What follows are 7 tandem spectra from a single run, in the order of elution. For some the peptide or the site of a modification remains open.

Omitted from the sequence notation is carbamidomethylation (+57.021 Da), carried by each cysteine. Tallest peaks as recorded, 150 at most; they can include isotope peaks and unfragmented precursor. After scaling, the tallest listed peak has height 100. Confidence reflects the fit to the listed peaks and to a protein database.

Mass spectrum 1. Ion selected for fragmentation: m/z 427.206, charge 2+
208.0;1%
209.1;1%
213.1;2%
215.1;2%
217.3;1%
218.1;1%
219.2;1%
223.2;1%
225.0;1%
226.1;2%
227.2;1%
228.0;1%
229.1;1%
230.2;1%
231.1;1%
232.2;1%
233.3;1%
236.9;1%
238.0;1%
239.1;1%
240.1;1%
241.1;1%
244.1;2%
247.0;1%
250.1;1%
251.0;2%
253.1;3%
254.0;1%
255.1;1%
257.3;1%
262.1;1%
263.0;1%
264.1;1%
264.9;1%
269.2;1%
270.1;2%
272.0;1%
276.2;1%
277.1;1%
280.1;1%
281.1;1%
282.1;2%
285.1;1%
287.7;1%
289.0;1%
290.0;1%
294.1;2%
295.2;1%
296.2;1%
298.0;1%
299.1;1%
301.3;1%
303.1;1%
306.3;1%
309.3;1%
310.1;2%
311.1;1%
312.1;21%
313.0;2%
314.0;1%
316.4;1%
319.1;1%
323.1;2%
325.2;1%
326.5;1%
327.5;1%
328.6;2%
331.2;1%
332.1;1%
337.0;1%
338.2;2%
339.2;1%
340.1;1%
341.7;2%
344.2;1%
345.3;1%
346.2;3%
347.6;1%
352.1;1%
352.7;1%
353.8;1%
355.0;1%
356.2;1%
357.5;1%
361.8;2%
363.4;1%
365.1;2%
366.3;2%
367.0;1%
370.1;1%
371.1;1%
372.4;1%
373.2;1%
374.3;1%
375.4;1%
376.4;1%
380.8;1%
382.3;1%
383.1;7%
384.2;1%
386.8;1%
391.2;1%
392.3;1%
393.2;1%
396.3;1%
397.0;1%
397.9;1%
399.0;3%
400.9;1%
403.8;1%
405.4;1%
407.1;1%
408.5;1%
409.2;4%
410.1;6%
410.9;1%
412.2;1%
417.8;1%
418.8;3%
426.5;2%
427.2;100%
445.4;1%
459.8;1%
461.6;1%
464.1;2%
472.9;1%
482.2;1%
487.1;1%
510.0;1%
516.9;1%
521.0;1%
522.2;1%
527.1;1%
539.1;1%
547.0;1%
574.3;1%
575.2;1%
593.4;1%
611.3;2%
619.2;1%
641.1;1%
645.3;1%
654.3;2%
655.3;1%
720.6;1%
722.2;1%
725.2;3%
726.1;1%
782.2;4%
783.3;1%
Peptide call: AGADQTYK, probability 0.65; alternatively another sequence or form, probability 0.35
Observed mass: 852.397 Da
Fragment annotation:
* 310.1 = y2
* 654.3 = y5
* 655.3 = y5 isotope
* 725.2 = y6
* 726.1 = y6 isotope
* 782.2 = y7
* 783.3 = y7 isotope

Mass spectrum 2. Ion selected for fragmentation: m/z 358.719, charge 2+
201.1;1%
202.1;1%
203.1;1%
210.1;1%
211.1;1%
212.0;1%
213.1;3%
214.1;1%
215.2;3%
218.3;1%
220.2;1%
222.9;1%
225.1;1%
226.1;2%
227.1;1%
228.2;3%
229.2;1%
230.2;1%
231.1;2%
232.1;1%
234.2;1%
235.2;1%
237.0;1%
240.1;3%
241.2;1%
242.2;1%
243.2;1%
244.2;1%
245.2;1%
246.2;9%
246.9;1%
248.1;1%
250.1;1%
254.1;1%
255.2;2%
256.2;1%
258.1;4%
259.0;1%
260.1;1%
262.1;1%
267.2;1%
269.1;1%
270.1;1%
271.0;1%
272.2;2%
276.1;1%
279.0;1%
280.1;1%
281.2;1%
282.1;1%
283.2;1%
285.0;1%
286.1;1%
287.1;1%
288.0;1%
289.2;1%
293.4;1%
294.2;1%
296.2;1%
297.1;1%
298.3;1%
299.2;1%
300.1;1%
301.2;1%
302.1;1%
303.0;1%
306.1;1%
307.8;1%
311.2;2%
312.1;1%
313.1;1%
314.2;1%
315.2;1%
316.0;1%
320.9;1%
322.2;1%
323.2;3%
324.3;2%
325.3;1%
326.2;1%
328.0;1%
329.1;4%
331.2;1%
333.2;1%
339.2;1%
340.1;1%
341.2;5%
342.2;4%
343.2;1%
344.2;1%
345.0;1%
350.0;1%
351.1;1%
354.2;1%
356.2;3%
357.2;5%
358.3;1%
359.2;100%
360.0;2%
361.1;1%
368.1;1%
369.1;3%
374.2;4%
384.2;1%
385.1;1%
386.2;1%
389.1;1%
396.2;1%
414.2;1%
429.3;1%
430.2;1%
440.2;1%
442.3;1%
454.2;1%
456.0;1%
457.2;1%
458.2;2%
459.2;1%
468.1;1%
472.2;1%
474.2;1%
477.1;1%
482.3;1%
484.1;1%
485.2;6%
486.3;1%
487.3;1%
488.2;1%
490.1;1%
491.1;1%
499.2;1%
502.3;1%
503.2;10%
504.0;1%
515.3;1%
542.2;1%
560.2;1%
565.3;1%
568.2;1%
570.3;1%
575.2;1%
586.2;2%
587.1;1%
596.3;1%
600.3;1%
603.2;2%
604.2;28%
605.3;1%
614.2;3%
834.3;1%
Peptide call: no reliable match
Observed mass: 715.423 Da

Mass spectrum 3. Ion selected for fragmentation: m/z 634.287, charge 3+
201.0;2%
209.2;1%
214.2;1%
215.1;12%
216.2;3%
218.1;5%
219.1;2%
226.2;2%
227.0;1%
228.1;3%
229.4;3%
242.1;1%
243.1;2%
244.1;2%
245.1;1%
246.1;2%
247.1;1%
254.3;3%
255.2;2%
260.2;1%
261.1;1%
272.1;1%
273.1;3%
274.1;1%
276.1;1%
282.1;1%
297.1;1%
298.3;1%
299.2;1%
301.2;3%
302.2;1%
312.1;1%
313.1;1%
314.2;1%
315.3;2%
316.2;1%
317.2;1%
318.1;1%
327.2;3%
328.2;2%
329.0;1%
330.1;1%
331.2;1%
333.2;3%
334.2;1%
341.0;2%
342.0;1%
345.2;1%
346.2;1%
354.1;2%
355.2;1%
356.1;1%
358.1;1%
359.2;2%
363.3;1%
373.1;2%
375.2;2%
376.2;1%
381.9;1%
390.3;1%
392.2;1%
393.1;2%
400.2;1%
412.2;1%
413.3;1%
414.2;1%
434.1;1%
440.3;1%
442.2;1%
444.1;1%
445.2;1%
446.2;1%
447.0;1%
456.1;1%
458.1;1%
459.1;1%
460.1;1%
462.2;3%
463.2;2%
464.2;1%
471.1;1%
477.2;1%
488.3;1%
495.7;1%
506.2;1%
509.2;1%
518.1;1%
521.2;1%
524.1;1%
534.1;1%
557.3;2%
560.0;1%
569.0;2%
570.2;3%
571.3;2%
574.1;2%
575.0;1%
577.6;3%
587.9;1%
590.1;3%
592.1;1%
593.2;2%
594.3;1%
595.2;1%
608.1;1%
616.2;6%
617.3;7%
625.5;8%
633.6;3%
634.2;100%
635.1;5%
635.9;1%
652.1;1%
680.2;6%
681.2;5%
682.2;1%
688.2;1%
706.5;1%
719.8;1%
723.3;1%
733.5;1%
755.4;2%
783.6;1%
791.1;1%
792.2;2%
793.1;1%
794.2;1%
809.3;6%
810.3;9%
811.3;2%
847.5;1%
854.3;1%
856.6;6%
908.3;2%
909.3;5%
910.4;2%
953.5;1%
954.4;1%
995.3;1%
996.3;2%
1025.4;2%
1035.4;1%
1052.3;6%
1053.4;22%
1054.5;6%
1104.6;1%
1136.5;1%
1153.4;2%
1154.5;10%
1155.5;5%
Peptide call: none found
Observed mass: 1899.839 Da

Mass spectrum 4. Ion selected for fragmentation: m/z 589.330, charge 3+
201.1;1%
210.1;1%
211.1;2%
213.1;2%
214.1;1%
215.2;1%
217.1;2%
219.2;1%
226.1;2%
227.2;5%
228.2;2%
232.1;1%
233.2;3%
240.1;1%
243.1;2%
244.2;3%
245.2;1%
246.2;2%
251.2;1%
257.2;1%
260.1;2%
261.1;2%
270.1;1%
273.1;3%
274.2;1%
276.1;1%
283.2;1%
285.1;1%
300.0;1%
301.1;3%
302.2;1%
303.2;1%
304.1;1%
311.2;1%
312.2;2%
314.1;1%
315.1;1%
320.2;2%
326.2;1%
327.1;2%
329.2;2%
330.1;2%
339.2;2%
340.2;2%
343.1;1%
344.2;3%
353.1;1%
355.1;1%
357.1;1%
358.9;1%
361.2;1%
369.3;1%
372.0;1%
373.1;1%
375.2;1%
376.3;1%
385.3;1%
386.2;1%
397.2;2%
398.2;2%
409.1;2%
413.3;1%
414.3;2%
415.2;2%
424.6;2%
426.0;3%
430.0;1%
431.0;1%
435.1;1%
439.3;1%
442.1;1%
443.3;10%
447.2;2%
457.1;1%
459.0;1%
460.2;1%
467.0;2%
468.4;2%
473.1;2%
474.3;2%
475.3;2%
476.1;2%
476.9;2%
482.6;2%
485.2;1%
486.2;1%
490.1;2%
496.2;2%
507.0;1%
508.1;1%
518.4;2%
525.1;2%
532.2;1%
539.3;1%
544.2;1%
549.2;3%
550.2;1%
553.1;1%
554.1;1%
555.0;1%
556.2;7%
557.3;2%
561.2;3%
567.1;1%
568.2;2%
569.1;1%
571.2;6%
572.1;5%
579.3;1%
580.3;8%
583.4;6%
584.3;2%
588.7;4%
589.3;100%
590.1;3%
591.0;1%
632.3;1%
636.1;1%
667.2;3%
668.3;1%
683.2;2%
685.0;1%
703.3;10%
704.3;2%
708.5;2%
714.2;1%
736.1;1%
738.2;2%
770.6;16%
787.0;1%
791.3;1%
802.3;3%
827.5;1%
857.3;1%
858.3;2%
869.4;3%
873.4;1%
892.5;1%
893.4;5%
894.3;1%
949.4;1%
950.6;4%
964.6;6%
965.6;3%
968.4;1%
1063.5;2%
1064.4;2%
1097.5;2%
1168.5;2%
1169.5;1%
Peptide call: not identified
Observed mass: 1764.968 Da

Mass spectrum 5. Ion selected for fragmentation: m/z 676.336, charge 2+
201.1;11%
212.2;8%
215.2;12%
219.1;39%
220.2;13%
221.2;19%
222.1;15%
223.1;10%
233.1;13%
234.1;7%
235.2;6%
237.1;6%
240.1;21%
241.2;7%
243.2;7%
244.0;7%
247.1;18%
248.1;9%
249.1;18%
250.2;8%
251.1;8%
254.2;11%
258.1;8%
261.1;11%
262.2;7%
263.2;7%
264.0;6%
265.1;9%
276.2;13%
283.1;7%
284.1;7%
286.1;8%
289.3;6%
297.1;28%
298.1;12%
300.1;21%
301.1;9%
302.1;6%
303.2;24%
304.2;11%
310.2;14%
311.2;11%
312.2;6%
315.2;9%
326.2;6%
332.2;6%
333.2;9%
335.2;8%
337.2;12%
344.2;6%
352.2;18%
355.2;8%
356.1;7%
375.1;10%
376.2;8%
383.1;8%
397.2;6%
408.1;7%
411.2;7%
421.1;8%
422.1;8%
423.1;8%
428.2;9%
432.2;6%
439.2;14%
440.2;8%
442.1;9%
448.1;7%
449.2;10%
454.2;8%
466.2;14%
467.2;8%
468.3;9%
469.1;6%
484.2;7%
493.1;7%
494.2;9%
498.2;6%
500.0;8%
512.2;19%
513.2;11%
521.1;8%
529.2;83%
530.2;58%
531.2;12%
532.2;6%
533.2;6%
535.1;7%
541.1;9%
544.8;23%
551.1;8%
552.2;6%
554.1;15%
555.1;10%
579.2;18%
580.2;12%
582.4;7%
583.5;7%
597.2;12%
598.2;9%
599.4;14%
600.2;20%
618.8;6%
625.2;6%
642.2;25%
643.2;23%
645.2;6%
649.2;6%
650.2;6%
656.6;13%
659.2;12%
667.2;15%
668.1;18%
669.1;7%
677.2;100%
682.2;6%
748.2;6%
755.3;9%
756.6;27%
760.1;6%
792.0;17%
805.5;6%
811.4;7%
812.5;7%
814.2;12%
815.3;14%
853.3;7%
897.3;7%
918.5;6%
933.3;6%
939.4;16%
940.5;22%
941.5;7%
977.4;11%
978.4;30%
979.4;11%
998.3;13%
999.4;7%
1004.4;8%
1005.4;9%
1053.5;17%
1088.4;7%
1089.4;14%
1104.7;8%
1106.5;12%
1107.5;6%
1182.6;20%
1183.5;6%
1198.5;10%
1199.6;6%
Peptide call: VFQYFLDEYK, probability 0.85; alternatively another sequence or form, probability 0.15
Chemical formula: C67H90N12O18 | Share of listed intensity explained: 7% | Cleavages seen: 5 of 9 | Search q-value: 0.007 | Observed mass: 1350.657 Da
Fragment annotation:
* 219.1 = a2
* 247.1 = b2
* 310.2 = y2
* 375.1 = b3
* 439.2 = y3
* 554.1 = y4
* 649.2 = y5-H2O
* 650.2 = y5-NH3
* 977.4 = y7

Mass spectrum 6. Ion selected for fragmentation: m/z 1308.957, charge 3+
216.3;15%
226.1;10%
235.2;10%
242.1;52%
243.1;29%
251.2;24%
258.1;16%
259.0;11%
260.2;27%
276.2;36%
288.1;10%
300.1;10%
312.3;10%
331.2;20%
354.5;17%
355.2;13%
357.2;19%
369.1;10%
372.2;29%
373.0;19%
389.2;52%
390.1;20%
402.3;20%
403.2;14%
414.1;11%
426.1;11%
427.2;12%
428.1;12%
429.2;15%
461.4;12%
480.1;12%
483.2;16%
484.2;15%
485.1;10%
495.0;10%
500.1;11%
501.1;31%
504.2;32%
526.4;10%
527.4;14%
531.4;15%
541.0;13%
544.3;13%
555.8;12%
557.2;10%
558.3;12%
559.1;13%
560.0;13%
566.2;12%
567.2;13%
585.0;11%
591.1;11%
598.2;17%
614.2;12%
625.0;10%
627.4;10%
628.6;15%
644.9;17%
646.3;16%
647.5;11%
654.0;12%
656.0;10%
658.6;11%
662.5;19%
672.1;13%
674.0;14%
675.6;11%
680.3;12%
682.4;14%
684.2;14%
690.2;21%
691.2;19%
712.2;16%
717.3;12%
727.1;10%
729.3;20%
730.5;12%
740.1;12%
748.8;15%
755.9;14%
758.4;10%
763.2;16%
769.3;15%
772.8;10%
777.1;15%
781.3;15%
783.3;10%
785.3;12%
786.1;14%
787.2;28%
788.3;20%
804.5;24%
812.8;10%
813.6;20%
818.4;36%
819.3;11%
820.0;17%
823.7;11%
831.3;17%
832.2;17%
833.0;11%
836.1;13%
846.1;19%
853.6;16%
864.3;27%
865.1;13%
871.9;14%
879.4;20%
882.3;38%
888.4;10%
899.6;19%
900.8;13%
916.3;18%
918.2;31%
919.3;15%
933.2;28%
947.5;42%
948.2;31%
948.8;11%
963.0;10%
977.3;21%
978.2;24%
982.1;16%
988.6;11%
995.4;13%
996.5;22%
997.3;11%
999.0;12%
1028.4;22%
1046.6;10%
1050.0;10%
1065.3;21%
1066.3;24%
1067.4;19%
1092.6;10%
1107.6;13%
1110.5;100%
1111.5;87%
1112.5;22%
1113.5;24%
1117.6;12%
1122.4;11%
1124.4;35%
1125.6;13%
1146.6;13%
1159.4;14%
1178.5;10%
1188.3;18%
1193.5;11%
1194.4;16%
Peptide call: no confident match
Observed mass: 3923.849 Da

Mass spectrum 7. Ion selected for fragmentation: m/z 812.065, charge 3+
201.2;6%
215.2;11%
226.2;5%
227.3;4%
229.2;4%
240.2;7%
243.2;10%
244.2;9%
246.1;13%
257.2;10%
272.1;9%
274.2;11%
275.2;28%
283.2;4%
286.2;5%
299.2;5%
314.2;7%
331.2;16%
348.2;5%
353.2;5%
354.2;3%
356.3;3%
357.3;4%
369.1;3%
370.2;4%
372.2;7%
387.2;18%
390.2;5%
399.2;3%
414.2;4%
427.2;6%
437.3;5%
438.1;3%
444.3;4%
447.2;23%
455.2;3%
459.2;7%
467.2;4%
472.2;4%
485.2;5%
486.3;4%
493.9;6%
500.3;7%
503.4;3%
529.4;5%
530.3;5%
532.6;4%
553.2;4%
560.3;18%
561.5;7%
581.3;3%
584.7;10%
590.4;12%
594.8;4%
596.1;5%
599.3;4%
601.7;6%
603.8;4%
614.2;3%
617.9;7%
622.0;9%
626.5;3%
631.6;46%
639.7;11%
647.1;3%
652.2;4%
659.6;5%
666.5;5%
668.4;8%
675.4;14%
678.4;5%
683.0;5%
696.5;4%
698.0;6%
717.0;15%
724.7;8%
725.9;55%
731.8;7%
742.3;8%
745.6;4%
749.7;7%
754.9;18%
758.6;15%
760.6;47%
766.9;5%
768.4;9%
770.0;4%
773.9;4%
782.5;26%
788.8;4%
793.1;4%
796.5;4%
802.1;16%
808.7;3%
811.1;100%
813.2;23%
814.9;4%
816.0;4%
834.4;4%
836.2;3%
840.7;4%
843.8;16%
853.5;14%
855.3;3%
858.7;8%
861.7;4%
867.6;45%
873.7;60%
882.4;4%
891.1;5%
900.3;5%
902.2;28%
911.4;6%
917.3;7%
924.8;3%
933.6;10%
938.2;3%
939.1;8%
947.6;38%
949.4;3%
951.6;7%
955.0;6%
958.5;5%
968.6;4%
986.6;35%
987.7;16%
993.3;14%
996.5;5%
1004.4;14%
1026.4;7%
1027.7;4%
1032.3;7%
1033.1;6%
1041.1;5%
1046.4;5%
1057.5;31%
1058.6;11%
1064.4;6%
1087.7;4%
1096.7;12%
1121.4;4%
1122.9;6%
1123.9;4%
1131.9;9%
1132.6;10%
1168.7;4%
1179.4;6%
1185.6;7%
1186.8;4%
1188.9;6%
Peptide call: unassigned
Observed mass: 2433.173 Da

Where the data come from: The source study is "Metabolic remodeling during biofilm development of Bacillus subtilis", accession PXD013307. This one is from Bacillus subtilis subsp. subtilis NCIB 3610 = ATCC 6051 = DSM 10. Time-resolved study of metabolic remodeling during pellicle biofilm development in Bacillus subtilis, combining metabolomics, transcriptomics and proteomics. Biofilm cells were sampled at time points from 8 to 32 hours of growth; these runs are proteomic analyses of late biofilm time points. Sample details: strain: NCIB 3610; material: pellicle biofilm cells; time: 32 h. Digested with trypsin. Fragmentation type: HCD. Fragments were measured at unit resolution, so match them within 0.5 m/z.